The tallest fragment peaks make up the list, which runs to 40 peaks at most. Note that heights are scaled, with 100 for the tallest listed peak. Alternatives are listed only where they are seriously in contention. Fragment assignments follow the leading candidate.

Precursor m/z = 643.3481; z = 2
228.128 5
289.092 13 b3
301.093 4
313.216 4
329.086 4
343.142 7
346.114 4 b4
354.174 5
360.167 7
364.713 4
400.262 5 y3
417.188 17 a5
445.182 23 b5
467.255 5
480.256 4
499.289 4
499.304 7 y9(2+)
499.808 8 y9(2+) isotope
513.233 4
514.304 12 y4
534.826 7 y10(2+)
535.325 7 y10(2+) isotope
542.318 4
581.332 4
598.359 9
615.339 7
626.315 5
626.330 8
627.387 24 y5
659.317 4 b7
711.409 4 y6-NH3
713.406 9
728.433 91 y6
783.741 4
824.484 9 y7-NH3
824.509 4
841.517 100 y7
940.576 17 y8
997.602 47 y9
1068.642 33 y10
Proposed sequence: GC(+57.02)AGVITLNRPK (prob. 99%)
PTMs: carbamidomethylation on C2
Elemental formula: C54H96N18O16S
Calculated monoisotopic mass: 1284.6972 Da
Precursor mass error: -12.1 ppm
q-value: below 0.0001
Order taken from the database: G1-C2, R10-K12

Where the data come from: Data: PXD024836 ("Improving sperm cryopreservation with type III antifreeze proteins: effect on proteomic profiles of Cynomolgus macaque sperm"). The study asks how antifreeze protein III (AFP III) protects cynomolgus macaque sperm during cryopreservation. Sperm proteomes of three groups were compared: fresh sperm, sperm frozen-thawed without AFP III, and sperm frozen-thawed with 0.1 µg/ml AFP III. Cleaved with trypsin. Which instrument? timsTOF Pro.